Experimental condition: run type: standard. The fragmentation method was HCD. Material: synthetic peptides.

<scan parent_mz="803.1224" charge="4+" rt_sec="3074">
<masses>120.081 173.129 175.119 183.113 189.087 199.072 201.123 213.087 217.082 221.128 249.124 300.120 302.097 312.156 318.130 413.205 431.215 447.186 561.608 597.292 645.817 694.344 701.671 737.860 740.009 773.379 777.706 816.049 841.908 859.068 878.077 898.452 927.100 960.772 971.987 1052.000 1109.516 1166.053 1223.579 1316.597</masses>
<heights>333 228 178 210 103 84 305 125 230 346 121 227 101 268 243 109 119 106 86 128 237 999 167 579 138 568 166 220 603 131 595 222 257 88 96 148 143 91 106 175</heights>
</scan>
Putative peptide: ISETFGEDLDC(cam)FLHASPPPC(cam)IEESFRR - 0.99
Mass error: +0.3 ppm
Backbone bonds with an ion: 18 of 26
Precursor neutral mass: 3208.460 Da
Ions assigned: 175.119 is y1 +R | 597.292 is y9(2+) | 645.817 is y10(2+) +P | 694.344 is y11(2+) +P | 737.860 is y12(2+) +S | 773.379 is y13(2+) +A | 841.908 is y14(2+) +H | 561.608 is y14(3+) | 898.452 is y15(2+) +L | 971.987 is y16(2+) +F | 1052.000 is y17(2+) +C(cam) | 701.671 is y17(3+) | 1109.516 is y18(2+) +D | 740.009 is y18(3+) | 1166.053 is y19(2+) +L | 777.706 is y19(3+) | 1223.579 is y20(2+) +D | 816.049 is y20(3+) | 859.068 is y21(3+) +E | 1316.597 is y22(2+) +G | 878.077 is y22(3+) | 927.100 is y23(3+) +F | 960.772 is y24(3+) +T | 201.123 is b2 +IS | 431.215 is b4 +ET | 183.113 is b2-H2O | 312.156 is b3-H2O | 413.205 is b4-H2O | 173.129 is a2 | 189.087 is internal SE-CO | 199.072 is internal SE-H2O | 217.082 is internal SE | 221.128 is internal TF-CO | 249.124 is internal TF | 300.120 is internal SET-H2O | 302.097 is internal GED | 318.130 is internal SET | 120.081 is F immonium